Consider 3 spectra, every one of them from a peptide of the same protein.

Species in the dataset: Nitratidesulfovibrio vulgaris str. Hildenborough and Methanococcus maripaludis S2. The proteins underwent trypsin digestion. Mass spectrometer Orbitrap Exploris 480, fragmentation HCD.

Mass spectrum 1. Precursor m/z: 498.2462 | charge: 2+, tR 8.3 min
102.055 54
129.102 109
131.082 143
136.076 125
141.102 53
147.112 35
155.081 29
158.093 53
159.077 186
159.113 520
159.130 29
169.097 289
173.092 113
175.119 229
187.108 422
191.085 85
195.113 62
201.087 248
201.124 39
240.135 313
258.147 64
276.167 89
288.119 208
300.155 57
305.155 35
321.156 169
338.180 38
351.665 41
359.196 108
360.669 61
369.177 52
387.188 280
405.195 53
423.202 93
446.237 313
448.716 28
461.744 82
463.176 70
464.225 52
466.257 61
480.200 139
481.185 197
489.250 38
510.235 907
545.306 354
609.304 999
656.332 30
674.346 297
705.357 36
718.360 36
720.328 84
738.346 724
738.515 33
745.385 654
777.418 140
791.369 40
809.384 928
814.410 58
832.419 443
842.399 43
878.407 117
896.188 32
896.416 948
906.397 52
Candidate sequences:
  VSAEVSM(+15.99)TR (confidence 99%)
Fragment ions: 609.30 y5 | 896.42 y8 | 809.38 y7 | 510.24 y4 | 738.35 y6 | 745.39 y7-CH4SO | 159.11 a2 | 832.42 y8-CH4SO | 187.11 b2 | 545.31 y5-CH4SO | 240.14 b3-H2O | 446.24 y4-CH4SO | 674.35 y6-CH4SO | 169.10 b2-H2O | 387.19 b4 | 201.09 int(AE) | 175.12 y1 | 288.12 int(SAE) | 159.08 int(SA) | 131.08 int(SA-CO) | 878.41 y8-H2O | 173.09 int(AE-CO) | 359.20 a4 | 423.20 y3 | 276.17 y2 | 720.33 b7 | 258.15 b3 | 360.67 y6-H2O++ | 300.16 int(AEV) | 102.06 imm. E | 158.09 y1-NH3 | 405.20 y7++ | 369.18 b4-H2O | 791.37 y7-H2O | 305.16 y5++ | 448.72 y8++

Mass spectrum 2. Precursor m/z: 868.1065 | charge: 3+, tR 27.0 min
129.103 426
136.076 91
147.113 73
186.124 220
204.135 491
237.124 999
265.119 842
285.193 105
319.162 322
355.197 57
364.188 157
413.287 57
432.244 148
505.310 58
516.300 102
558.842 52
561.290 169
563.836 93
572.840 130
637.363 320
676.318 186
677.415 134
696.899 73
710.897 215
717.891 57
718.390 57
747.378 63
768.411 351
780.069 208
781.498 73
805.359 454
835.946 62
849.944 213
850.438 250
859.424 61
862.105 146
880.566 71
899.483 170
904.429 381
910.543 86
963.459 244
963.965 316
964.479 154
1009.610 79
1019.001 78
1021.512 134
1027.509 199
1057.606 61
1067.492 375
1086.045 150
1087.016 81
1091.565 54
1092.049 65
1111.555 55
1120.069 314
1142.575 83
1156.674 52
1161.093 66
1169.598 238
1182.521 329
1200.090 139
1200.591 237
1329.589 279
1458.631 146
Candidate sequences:
  TYVGKKPEKLEFDYVEDEIDGK (confidence 99%)
Fragment ions: 237.12 a2 | 265.12 b2 | 204.14 y2 | 805.36 y7 | 129.10 y1-H2O | 904.43 y8 | 1067.49 y9 | 768.41 b13++ | 1182.52 y10 | 319.16 y3 | 637.36 b11++ | 963.97 y16++ isotope | 1120.07 y19++ | 1329.59 y11 | 850.44 b14++ isotope | 963.46 y16++ | 1169.60 y20++ | 1200.59 b20++ isotope | 186.12 y2-H2O | 710.90 b12++ | 849.94 b14++ | 780.07 y20+++ | 1027.51 y17++ | 676.32 y6 | 899.48 b15++ | 561.29 y5 | 364.19 b3 | 432.24 y4 | 862.11 parent-H2O+++ | 1458.63 y12 | 1200.09 b20++ | 1021.51 b17++ | 572.84 b10++ | 285.19 int(VGK) | 516.30 b9++ | 563.84 b10-H2O++ | 136.08 imm. Y | 1142.58 b19++ | 1019.00 y17-NH3++ | 147.11 y1 | 1161.09 y20-NH3++ | 413.29 int(VGKK) | 355.20 int(KPE) | 1111.56 y19-NH3++

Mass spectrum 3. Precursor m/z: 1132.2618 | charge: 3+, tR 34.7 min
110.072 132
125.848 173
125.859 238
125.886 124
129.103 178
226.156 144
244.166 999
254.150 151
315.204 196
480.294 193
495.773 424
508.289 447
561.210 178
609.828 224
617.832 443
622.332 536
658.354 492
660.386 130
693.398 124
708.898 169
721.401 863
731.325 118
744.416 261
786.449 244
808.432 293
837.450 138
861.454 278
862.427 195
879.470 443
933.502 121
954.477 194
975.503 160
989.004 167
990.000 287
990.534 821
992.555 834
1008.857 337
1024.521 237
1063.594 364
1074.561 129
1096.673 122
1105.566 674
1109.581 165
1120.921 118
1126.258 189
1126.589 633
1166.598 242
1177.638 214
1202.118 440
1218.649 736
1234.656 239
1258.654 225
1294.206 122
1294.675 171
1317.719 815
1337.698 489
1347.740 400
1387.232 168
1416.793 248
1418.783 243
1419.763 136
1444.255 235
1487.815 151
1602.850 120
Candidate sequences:
  ISAVHNVSAIANGIATSDADAVVIDGFKGGTGAAPK (confidence 99%)
Fragment ions: 244.17 y2 | 721.40 b7 | 992.56 b10 | 990.53 y11 | 1317.72 y14 | 1218.65 y13 | 1105.57 y12 | 1126.59 parent-NH3+++ | 622.33 b6 | 658.35 y8 | 1337.70 y29++ | 508.29 b5 | 617.83 b13++ | 879.47 b9 | 1202.12 y26++ | 495.77 y11++ | 1347.74 b14 | 1063.59 b11 | 808.43 b8 | 990.00 b21++ | 861.45 b18++ | 744.42 y16++ | 1416.79 y15 | 786.45 y9 | 1418.78 b15 | 1166.60 y25++ | 1234.66 b13 | 1024.52 y22++ | 1444.26 y31++ | 1258.65 y27++ | 609.83 y13++ | 1177.64 b12 | 315.20 y3 | 954.48 b20++ | 480.29 a5 | 1126.26 parent-H2O+++ | 129.10 y1-H2O | 708.90 y15++ | 1387.23 y30++ | 989.00 y21++ | 1109.58 y24++ | 254.15 b3-H2O | 1487.82 y16 | 226.16 y2-H2O | 837.45 y18++ | 110.07 imm. H | 1602.85 y17

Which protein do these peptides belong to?
Archaeal glutamate synthase [NADPH] (gltB, Q6M137, Methanococcus maripaludis).

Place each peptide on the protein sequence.
TYVGKKPEKLEFDYVEDEIDGK (136-157), VSAEVSMTR (268-276), ISAVHNVSAIANGIATSDADAVVIDGFKGGTGAAPK (320-355).

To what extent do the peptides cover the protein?
Residue count: 67 covered of 510 total (13%).